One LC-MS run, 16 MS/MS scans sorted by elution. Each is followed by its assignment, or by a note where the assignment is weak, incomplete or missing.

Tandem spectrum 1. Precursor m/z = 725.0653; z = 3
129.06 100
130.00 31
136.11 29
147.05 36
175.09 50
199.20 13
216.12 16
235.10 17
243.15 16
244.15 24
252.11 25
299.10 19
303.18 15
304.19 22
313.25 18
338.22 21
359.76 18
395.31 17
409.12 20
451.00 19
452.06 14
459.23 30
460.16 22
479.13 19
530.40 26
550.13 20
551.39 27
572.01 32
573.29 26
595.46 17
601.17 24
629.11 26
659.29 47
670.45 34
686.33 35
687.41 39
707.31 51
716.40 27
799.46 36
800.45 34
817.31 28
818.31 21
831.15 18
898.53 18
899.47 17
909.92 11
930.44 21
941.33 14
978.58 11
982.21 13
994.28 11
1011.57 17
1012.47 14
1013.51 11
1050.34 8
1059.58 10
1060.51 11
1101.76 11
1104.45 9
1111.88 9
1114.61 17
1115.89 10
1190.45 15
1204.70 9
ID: SLHHAGDVLETNVLINPSKK isolated at M+1
Confidence: confident, 99%
Modified residues: none; Matched intensity: 33%; Cleavages seen: 11 of 19; Order taken from the database: S1-H3, H4-D7, T11-N12, P17-K19
Identified fragments:
- 129.06: y(1)-H2O
- 147.05: y(1)
- 338.22: b(3)
- 359.76: b(7)++
- 459.23: y(4)
- 530.40: b(10)++
- 572.01: b(16)+++ or b(11)-H2O++
- 573.29: y(5)
- 686.33: y(6)
- 687.41: b(13)++
- 799.46: y(7)
- 817.31: b(8)
- 898.53: y(8)
- 930.44: b(9)
- 1059.58: b(10)

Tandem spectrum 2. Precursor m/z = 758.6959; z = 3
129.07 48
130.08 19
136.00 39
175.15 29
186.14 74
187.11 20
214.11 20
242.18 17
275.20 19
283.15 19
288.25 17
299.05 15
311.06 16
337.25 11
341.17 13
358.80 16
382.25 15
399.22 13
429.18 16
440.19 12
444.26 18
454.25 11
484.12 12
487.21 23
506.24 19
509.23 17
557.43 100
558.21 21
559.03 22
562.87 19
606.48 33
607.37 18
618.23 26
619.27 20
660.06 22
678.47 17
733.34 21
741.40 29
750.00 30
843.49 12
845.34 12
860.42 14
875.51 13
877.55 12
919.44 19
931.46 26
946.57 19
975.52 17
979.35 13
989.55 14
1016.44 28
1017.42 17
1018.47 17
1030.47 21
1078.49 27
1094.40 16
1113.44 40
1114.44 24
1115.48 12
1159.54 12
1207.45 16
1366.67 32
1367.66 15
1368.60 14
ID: NVTGQDYKPGVPPADDMPTNR isolated at M+2
Confidence: confident, 99%
Modified residues: none; Matched intensity: 43%; Cleavages seen: 11 of 20; Order taken from the database: N1-V2, G4-K8, P9-G10, A14-D15, P18-N20
Identified fragments:
- 136.00: imm(Y)
- 175.15: y(1)
- 186.14: a(2)
- 214.11: b(2)
- 487.21: y(4)
- 557.43: y(10)++
- 606.48: y(11)++
- 618.23: y(5)
- 733.34: y(6)
- 919.44: y(8)
- 975.52: a(9)
- 979.35: y(18)++
- 1016.44: y(9)
- 1017.42: y(9) iso1
- 1030.47: y(19)++
- 1113.44: y(10)
- 1114.44: y(10) iso1
- 1159.54: b(11)
- 1366.67: y(13)
- 1367.66: y(13) iso1

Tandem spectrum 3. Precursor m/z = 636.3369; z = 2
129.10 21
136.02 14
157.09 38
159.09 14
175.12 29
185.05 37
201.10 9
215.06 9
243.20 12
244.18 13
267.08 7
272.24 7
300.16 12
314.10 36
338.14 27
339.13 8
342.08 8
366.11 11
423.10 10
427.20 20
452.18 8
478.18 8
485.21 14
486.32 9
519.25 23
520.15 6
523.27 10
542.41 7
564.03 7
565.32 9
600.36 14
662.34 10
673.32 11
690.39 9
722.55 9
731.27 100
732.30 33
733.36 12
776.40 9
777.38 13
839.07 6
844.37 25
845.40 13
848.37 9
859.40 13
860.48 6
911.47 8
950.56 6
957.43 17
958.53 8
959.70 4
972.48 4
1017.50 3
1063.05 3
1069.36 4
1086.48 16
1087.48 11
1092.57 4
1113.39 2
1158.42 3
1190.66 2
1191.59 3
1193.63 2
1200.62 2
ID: AIELLPDEQSR isolated at M+1
Confidence: confident, 99%
Modified residues: none; Matched intensity: 54%; Cleavages seen: 7 of 10; Order taken from the database: P6-D7, E8-S10
Identified fragments:
- 157.09: a(2)
- 175.12: y(1)
- 185.05: b(2)
- 244.18: y(2)-H2O
- 314.10: b(3)
- 366.11: y(6)++
- 427.20: b(4)
- 519.25: y(4)
- 520.15: y(4) iso1
- 600.36: y(10)++
- 731.27: y(6)
- 732.30: y(6) iso1
- 844.37: y(7)
- 845.40: y(7) iso1
- 957.43: y(8)
- 958.53: y(8) iso1
- 1086.48: y(9)
- 1087.48: y(9) iso1

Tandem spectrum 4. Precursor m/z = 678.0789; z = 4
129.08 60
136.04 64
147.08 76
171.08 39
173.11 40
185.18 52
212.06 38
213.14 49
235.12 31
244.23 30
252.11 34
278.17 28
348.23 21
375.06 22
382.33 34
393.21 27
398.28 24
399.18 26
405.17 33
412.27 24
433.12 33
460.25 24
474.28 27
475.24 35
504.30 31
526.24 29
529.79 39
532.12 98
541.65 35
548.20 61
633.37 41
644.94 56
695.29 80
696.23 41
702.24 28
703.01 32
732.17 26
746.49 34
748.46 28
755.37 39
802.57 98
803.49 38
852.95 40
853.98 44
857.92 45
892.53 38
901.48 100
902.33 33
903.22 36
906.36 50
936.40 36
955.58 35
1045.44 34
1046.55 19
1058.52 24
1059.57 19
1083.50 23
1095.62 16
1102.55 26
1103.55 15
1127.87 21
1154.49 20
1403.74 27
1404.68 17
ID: ASHHVYPNPTSLDDDEWLRPVMK isolated at M+2
Confidence: confident, 98%
Modified residues: none; Matched intensity: 41%; Cleavages seen: 12 of 22; Order taken from the database: A1-H4, P7-N8, S11-L12, E16-R19, P20-V21
Identified fragments:
- 129.08: y(1)-H2O
- 136.04: imm(Y)
- 147.08: y(1)
- 278.17: y(2)
- 348.23: b(6)++
- 433.12: b(4)
- 474.28: y(4)
- 532.12: b(5)
- 644.94: y(10)++
- 695.29: b(6)
- 696.23: b(6) iso1
- 702.24: y(11)++
- 802.57: y(13)++
- 852.95: y(14)++
- 901.48: y(15)++
- 906.36: b(8)
- 1058.52: y(8)
- 1059.57: y(8) iso1
- 1403.74: y(11)
- 1404.68: y(11) iso1

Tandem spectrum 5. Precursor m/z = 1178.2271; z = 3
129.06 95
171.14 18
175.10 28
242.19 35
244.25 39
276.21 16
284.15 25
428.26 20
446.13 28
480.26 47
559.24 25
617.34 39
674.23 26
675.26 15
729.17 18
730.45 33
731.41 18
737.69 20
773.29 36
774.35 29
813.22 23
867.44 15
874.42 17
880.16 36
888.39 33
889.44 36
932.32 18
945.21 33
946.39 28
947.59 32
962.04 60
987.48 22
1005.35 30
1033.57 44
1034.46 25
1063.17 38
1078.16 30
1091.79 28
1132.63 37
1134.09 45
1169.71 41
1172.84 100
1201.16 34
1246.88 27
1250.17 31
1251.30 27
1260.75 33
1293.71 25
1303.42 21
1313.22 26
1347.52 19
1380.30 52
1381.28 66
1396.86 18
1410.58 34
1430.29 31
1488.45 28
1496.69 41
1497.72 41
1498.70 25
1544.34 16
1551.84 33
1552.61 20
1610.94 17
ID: STLKEDVGDEGEEEKEFISYNVSTDIHYGLK isolated at M+1
Confidence: confident, 98%
Modified residues: none; Matched intensity: 44%; Cleavages seen: 15 of 30; Order taken from the database: S1-K4, G8-G11, E12-E16, S19-N21, T24-D25, Y28-G29, L30-K31
Identified fragments:
- 129.06: y(1)-H2O
- 171.14: b(2)-H2O
- 242.19: y(2)-H2O
- 284.15: b(3)-H2O
- 480.26: y(4)
- 559.24: b(5)
- 617.34: y(5)
- 674.23: b(6)
- 675.26: b(6) iso1
- 730.45: y(6)
- 731.41: y(6) iso1
- 773.29: b(7)
- 888.39: b(16)++
- 962.04: b(17)++
- 1033.57: y(9)
- 1034.46: y(9) iso1
- 1091.79: b(29)+++
- 1132.63: y(10)
- 1201.16: y(20)++
- 1250.17: b(22)++
- 1293.71: b(23)++
- 1380.30: y(24)++
- 1496.69: y(13)
- 1497.72: y(13) iso1
- 1551.84: y(27)++

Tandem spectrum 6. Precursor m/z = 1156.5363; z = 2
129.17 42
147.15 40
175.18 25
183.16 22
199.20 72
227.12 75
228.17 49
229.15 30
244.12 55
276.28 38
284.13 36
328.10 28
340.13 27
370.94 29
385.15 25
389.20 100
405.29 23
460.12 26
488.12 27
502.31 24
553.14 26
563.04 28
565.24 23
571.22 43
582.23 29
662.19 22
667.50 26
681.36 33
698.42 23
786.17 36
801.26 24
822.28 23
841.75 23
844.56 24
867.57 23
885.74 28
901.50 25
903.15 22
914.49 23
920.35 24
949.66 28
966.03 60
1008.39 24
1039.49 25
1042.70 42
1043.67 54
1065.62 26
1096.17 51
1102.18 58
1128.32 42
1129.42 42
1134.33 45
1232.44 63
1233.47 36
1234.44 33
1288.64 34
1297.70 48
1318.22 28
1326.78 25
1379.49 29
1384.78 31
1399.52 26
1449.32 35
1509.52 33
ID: LLTSTDGDEFSEDDFHLLEK isolated at M+1
Confidence: confident, 99%
Modified residues: none; Matched intensity: 28%; Cleavages seen: 10 of 19; Order taken from the database: S4-E9, S11-D13, F15-H16
Identified fragments:
- 129.17: y(1)-H2O
- 147.15: y(1)
- 199.20: a(2)
- 227.12: b(2)
- 276.28: y(2)
- 328.10: b(3)
- 389.20: y(3)
- 502.31: y(4)
- 786.17: y(6)
- 901.50: y(7)
- 914.49: b(9)-H2O
- 1232.44: y(10)
- 1233.47: y(10) iso1
- 1379.49: y(11)

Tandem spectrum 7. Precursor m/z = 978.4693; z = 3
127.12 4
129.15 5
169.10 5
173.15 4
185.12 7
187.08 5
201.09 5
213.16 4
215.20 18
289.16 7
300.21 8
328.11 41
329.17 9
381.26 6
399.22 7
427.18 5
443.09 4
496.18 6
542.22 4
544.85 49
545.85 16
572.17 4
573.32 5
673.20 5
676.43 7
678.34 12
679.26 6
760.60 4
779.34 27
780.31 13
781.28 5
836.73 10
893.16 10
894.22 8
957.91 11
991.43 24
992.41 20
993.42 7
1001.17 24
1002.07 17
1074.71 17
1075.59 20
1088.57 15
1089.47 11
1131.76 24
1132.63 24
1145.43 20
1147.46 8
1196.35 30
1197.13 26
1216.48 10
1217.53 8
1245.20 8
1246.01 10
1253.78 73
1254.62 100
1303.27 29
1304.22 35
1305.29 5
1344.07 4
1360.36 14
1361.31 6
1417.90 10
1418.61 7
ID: VDLVDENFSELRGEIAGPPDTPYEGGR isolated at M+1
Confidence: likely, 75%
Could also be: VDLVDEN(+0.98)FSELRGEIAGPPDTPYEGGR, unlikely, 10%
Deamidation and a 13C precursor both add about 1 Da.
Identified fragments for the first candidate:
- 187.08: a(2)
- 215.20: b(2)
- 289.16: y(3)
- 300.21: a(3)
- 328.11: b(3)
- 399.22: a(4)
- 427.18: b(4)
- 496.18: y(9)++
- 542.22: b(5)
- 544.85: y(10)++
- 573.32: y(11)++
- 678.34: y(6)
- 679.26: y(6) iso1
- 779.34: y(7)
- 780.31: y(7) iso1
- 836.73: y(16)++
- 893.16: y(17)++
- 957.91: y(18)++
- 991.43: y(9)
- 1001.17: y(19)++
- 1074.71: y(20)++
- 1088.57: y(10)
- 1089.47: y(10) iso1
- 1131.76: y(21)++
- 1145.43: y(11)
- 1196.35: y(22)++
- 1216.48: y(12)
- 1217.53: y(12) iso1
- 1253.78: y(23)++
- 1303.27: y(24)++

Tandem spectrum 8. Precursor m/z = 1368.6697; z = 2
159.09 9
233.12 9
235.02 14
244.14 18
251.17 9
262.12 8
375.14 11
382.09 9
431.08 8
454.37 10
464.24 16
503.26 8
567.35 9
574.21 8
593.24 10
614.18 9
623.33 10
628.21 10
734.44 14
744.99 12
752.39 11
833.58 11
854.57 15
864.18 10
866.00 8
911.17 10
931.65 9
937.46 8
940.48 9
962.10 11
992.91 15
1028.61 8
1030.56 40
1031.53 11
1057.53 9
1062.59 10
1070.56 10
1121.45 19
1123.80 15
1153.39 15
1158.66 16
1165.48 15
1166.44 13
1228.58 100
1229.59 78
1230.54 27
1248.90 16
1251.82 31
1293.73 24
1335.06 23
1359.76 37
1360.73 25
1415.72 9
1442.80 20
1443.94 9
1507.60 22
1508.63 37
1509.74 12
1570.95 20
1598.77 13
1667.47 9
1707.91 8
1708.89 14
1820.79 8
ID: SFFLQEYLHQVDPTPNNIQMASR isolated at M+1
Confidence: confident, 99%
Modified residues: none; Matched intensity: 48%; Cleavages seen: 12 of 22; Order taken from the database: S1-F2, L4-Q5, V11-D12, P13-T14, P15-Q19, M20-A21, S22-R23
Identified fragments:
- 235.02: b(2)
- 244.14: y(2)-H2O
- 262.12: y(2)
- 382.09: b(3)
- 464.24: y(4)
- 574.21: y(5)-H2O
- 623.33: b(5)
- 734.44: b(6)-H2O
- 752.39: b(6)
- 854.57: y(15)++
- 911.17: y(16)++
- 1028.61: b(8)
- 1030.56: y(9)
- 1031.53: y(9) iso1
- 1165.48: b(9)
- 1166.44: b(9) iso1
- 1228.58: y(11)
- 1229.59: y(11) iso1
- 1293.73: b(10)
- 1442.80: y(13)
- 1443.94: y(13) iso1
- 1507.60: b(12)
- 1570.95: y(14)
- 1707.91: y(15)
- 1820.79: y(16)

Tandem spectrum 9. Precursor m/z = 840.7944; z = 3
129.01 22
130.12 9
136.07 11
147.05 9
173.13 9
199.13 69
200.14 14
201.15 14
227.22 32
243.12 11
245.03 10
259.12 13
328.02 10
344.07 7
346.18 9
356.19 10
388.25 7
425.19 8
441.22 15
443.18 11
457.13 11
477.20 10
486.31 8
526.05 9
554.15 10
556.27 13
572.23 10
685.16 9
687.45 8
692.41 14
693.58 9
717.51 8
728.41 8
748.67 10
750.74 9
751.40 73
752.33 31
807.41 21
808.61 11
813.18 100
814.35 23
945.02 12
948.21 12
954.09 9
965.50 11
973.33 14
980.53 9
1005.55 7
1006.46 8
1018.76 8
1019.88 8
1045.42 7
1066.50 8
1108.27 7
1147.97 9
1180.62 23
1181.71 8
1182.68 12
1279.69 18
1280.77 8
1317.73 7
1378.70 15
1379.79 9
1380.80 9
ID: LIEESIIDEVVVTNTIPHEIQK isolated at M+1
Confidence: confident, 98%
Modified residues: none; Matched intensity: 38%; Cleavages seen: 11 of 21; Order taken from the database: E4-S5, I6-V10, T13-N14, T15-I16, P17-H18, I20-Q21
Identified fragments:
- 147.05: y(1)
- 199.13: a(2)
- 227.22: b(2)
- 259.12: y(4)++
- 356.19: b(3)
- 388.25: y(3)
- 572.23: b(5)
- 751.40: y(6)
- 752.33: y(6) iso1
- 965.50: y(8)
- 1066.50: b(19)++
- 1180.62: y(10)
- 1181.71: y(10) iso1
- 1279.69: y(11)
- 1280.77: y(11) iso1
- 1378.70: y(12)
- 1379.79: y(12) iso1

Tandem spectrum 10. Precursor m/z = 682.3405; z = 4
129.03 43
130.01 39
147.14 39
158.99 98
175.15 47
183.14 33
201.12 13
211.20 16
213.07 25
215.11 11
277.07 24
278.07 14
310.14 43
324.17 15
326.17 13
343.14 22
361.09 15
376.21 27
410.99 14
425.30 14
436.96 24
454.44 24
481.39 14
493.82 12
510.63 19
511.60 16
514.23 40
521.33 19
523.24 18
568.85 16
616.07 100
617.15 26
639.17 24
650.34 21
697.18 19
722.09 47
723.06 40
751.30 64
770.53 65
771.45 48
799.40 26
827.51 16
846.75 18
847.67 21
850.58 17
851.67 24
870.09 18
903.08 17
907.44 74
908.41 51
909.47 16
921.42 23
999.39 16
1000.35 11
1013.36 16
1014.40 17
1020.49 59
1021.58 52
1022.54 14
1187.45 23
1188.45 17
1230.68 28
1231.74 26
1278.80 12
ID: SSWWSHVEMGPPDPILGVTEAFKR
Confidence: confident, 99%
Modified residues: none; Matched intensity: 55%; Cleavages seen: 13 of 23; Order taken from the database: S1-W3, W4-E8, P12-D13, P14-I15, A21-K23
Identified fragments:
- 147.14: a(2)
- 158.99: imm(W)
- 175.15: y(1)
- 343.14: b(3)-H2O
- 361.09: b(3)
- 376.21: y(6)++
- 454.44: y(8)++
- 514.23: y(14)+++
- 521.33: y(4)
- 616.07: y(11)++ or b(5)-H2O
- 650.34: y(5)
- 722.09: y(13)++
- 751.30: y(6)
- 770.53: y(14)++
- 799.40: y(15)++
- 850.58: y(7)
- 851.67: y(22)+++ or b(23)+++
- 907.44: y(8)
- 908.41: y(8) iso1
- 999.39: b(8)
- 1000.35: b(8) iso1
- 1020.49: y(9)
- 1187.45: b(10)
- 1188.45: b(10) iso1
- 1230.68: y(11)
- 1231.74: y(11) iso1

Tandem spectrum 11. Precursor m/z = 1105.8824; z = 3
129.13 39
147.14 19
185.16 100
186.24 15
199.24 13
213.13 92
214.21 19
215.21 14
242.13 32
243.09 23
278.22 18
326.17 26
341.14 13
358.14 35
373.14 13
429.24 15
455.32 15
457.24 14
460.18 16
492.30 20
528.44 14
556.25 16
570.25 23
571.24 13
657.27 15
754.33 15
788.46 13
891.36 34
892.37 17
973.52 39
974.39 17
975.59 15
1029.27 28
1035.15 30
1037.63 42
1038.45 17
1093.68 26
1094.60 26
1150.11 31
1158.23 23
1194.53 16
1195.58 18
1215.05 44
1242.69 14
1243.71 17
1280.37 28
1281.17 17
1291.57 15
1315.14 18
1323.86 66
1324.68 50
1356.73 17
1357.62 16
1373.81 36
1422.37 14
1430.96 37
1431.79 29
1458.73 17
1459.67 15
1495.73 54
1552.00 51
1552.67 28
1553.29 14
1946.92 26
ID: VILEDVSMLQIKPDQFTYTSDHFDTIMK isolated at M+1
Confidence: possible, 45%
Could also be: VILEDVSMLQ(+0.98)IKPDQFTYTSDHFDTIMK, unlikely, 25%; VILEDVSMLQIKPDQ(+0.98)FTYTSDHFDTIMK, unlikely, 15%
Identified fragments for the first candidate:
- 129.13: y(1)-H2O
- 147.14: y(1)
- 185.16: a(2)
- 213.13: b(2)
- 278.22: y(2)
- 326.17: b(3)
- 373.14: y(3)-H2O
- 455.32: b(4)
- 492.30: y(4)
- 570.25: b(5)
- 754.33: y(6)
- 891.36: y(7)
- 892.37: y(7) iso1
- 973.52: y(16)++
- 1035.15: y(26)+++
- 1037.63: y(17)++
- 1093.68: y(9) or y(18)++
- 1158.23: y(19)++
- 1194.53: y(10)
- 1215.05: y(20)++
- 1280.37: y(21)++
- 1323.86: y(22)++
- 1430.96: y(24)++
- 1458.73: y(12)
- 1459.67: y(12) iso1
- 1552.00: y(26)++

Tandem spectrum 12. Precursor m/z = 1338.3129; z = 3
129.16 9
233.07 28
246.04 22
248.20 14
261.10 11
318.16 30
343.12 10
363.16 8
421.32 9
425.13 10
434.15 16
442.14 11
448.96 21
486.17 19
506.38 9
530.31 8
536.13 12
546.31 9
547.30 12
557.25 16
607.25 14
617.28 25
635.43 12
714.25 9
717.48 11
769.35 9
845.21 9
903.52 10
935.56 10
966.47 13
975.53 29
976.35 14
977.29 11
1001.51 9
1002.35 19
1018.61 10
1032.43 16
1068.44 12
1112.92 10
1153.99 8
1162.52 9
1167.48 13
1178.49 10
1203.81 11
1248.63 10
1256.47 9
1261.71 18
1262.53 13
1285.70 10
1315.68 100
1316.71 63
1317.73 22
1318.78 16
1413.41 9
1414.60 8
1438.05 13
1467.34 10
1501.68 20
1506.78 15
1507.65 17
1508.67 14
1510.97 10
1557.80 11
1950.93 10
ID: MNPYPVPEHLDN(+0.98)VPTTSGIPYGMSVPLDESNLIADTK
Confidence: likely, 65%
Identified fragments:
- 129.16: y(1)-H2O
- 246.04: b(2)
- 248.20: y(2)
- 343.12: b(3)
- 363.16: y(3)
- 434.15: y(4)
- 530.31: y(5)-NH3
- 547.30: y(5)
- 966.47: y(18)-H2O++
- 975.53: y(18)++
- 1032.43: b(19)++ or y(19)++
- 1162.52: b(21)++
- 1178.49: b(10)
- 1256.47: b(23)++
- 1315.68: y(12)
- 1316.71: y(12) iso1
- 1501.68: y(14)
- 1507.65: b(13)
- 1508.67: b(13) iso1
- 1950.93: b(18)

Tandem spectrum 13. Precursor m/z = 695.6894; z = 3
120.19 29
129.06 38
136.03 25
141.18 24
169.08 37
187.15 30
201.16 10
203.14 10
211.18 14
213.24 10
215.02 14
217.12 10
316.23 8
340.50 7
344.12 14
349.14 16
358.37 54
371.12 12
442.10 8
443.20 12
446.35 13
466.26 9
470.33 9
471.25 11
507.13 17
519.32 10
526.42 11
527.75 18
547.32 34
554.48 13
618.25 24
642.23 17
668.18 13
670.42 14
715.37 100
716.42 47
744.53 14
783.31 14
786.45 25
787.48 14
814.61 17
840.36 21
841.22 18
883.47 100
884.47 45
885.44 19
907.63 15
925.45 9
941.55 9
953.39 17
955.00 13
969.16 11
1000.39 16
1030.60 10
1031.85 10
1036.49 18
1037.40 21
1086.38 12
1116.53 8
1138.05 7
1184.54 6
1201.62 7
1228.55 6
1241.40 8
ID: LPMDYYGITFPAPATLTGR isolated at M+1
Confidence: confident, 99%
Modified residues: none; Matched intensity: 54%; Cleavages seen: 12 of 18; Order taken from the database: L1-P2, M3-D4, L16-R19
Identified fragments:
- 120.19: imm(F)
- 136.03: imm(Y)
- 211.18: b(2)
- 358.37: y(7)++
- 442.10: y(9)++
- 446.35: y(4)
- 527.75: b(9)++
- 547.32: y(5)
- 618.25: y(6)
- 715.37: y(7)
- 716.42: y(7) iso1
- 783.31: b(6)
- 786.45: y(8)
- 787.48: y(8) iso1
- 814.61: y(15)++
- 840.36: b(7)
- 883.47: y(9)
- 884.47: y(9) iso1
- 925.45: a(8)
- 953.39: b(8)
- 1030.60: y(10)
- 1036.49: b(9)-H2O
- 1201.62: b(10)

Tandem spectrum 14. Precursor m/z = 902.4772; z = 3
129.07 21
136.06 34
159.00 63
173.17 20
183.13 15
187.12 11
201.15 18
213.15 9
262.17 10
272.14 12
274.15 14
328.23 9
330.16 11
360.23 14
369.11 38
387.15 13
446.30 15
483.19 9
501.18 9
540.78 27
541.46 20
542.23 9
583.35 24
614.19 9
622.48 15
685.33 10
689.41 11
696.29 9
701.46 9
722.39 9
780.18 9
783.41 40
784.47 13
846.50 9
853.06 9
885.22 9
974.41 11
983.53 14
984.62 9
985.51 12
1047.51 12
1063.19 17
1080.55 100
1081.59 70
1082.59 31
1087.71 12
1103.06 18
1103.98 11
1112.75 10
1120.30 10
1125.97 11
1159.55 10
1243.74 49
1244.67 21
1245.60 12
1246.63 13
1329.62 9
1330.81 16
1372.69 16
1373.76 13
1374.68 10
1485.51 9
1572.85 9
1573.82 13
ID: LSWLNGSGLGFSLEYPSISLHAISR isolated at M+1
Confidence: confident, 99%
Modified residues: none; Matched intensity: 64%; Cleavages seen: 16 of 24; Order taken from the database: L1-S2, G6-S7, G8-G10, S12-L13, S17-I18, A22-I23, S24-R25
Identified fragments:
- 136.06: imm(Y)
- 159.00: imm(W)
- 173.17: a(2)
- 183.13: b(2)-H2O
- 201.15: b(2)
- 262.17: y(2)
- 369.11: b(3)-H2O
- 387.15: b(3)
- 446.30: y(4)
- 540.78: y(10)++
- 583.35: y(5)
- 614.19: b(5)
- 622.48: y(11)++
- 696.29: y(6)
- 722.39: b(14)-H2O++
- 783.41: y(7)
- 784.47: y(7) iso1
- 974.41: y(18)++
- 983.53: y(9)
- 984.62: y(9) iso1
- 985.51: b(10)
- 1080.55: y(10)
- 1081.59: y(10) iso1
- 1103.06: y(21)++
- 1159.55: y(22)++
- 1243.74: y(11)
- 1244.67: y(11) iso1
- 1372.69: y(12)
- 1373.76: y(12) iso1
- 1572.85: y(14)

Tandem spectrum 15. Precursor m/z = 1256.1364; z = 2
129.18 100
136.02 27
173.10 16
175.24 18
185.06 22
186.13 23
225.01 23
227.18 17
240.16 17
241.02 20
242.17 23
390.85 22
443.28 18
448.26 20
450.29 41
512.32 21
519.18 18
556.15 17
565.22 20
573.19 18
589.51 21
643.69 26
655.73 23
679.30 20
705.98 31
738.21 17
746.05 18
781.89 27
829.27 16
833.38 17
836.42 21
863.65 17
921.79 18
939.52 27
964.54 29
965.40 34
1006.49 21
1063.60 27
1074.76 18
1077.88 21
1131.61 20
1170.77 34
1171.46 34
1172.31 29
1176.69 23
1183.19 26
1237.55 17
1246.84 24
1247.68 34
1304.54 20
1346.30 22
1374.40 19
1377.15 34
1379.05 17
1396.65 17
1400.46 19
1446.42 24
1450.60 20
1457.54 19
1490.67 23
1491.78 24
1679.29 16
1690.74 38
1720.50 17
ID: AVANYDSVEAGEKLVQSALDAFGR isolated at M+1
Confidence: confident, 99%
Modified residues: none; Matched intensity: 24%; Cleavages seen: 12 of 23; Order taken from the database: A1-V2, N4-Y5, D6-V8, E9-A10, G11-K13, S17-L19, A21-G23
Identified fragments:
- 136.02: imm(Y)
- 175.24: y(1)
- 242.17: b(3)
- 450.29: y(4)
- 519.18: b(5)
- 565.22: y(5)
- 746.05: y(14)++
- 836.42: y(8)
- 964.54: y(9)
- 1063.60: y(10)
- 1170.77: y(22)++
- 1176.69: y(11)
- 1246.84: p-H2O++
- 1690.74: y(16)

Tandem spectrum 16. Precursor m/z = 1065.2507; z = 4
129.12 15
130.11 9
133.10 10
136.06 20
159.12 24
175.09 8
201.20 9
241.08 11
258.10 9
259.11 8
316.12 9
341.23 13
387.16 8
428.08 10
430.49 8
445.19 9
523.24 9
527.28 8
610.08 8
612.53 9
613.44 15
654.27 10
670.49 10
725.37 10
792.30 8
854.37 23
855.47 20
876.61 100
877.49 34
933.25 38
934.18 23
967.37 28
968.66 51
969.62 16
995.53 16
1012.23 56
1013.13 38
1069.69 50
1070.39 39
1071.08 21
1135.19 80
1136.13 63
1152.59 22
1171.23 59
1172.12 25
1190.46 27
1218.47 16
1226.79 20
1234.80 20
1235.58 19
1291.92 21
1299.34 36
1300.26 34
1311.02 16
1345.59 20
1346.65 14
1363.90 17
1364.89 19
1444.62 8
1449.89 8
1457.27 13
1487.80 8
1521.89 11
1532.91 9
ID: IPQDSIAEIYSQWEEQAMDSALPAEDDNAIREHLCIR isolated at M+1
Confidence: possible, 40%
Could also be: IPQDSIAEIYSQWEEQ(+0.98)AMDSALPAEDDNAIREHLCIR, unlikely, 20%; IPQDSIAEIYSQWEEQAMDSALPAEDDN(+0.98)AIREHLCIR, unlikely, 10%; IPQDSIAEIYSQ(+0.98)WEEQAMDSALPAEDDNAIREHLCIR, unlikely, 10%
Identified fragments for the first candidate:
- 136.06: imm(Y)
- 159.12: imm(W)
- 175.09: y(1)
- 523.24: b(5)-H2O
- 654.27: b(6)
- 670.49: y(11)++
- 725.37: b(7)
- 792.30: y(13)++
- 854.37: b(8)
- 876.61: y(15)++
- 933.25: y(16)++
- 967.37: b(9)
- 968.66: y(17)++
- 1012.23: y(18)++
- 1069.69: y(19)++
- 1135.19: y(20)++
- 1152.59: b(20)-H2O++
- 1234.80: y(22)++
- 1299.34: y(23)++
- 1345.59: b(12)
- 1346.65: b(12) iso1
- 1363.90: y(24)++

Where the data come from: The sample under study is from Xenopus laevis. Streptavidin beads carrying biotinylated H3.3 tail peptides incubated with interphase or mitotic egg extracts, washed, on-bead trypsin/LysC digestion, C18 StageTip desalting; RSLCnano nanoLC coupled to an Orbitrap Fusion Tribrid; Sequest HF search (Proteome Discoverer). The sample: material: egg extract; extract: biotinylated H3.3 N-terminal tail peptide pull-down, streptavidin beads. Cleavage enzyme: trypsin. MS/MS fragmentation: HCD. Fragment masses are of low resolution, good to about 0.5 m/z.